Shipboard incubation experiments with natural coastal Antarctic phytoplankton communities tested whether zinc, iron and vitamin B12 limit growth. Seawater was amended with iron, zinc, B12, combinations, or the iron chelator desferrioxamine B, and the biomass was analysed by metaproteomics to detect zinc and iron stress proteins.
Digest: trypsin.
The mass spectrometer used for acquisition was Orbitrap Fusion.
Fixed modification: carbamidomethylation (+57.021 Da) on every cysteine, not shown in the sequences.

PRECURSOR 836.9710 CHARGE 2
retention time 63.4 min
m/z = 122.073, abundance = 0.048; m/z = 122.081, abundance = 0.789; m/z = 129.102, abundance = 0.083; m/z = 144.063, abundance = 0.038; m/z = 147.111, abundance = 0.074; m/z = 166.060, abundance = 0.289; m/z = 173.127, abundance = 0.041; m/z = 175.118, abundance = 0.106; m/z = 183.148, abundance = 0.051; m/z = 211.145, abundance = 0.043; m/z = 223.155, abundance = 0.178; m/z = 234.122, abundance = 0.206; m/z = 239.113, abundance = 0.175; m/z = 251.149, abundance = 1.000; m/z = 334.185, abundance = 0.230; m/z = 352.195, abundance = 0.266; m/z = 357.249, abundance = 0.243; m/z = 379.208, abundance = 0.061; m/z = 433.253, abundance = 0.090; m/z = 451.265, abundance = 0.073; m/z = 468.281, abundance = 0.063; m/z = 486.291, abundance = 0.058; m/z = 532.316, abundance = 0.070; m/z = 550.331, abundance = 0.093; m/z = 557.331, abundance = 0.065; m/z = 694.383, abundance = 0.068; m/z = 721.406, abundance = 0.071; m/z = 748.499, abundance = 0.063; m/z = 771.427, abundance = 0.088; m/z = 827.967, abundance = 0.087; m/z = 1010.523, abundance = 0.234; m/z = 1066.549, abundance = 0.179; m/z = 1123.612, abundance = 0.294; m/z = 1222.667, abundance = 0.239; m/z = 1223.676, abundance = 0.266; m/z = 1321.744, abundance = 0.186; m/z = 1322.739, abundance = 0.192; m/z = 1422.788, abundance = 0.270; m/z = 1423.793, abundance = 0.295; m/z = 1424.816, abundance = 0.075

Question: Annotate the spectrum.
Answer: 129.102 [y1-H2O] | 147.111 [y1] | 183.148 [internal-PL-CO] | 211.145 [internal-PL] | 223.155 [a2] | 239.113 [internal-HT] | 251.149 [b2] | 334.185 [b3-H2O] | 352.195 [b3] | 357.249 [y3] | 433.253 [b4-H2O] | 451.265 [b4] | 468.281 [y4-H2O] | 486.291 [y4] | 532.316 [b5-H2O] | 550.331 [b5] | 557.331 [y5] | 694.383 [y6] | 771.427 [y14-H2O(2+)] | 827.967 [precursor-H2O(2+)] | 1010.523 [y9] | 1123.612 [y10] | 1222.667 [y11] | 1223.676 [y11+i] | 1321.744 [y12] | 1322.739 [y12+i] | 1422.788 [y13] | 1423.793 [y13+i]

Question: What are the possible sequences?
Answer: IHTVVISTQHAEPLK [very strong]

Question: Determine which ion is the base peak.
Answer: Identity of m/z 251.149: b2 - the first 2 residues (IH), charge 1+.

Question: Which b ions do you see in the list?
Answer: b2, b3, b4 and b5.

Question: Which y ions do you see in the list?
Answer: y1, y3, y4, y5, y6, y9, y10, y11, y12 and y13.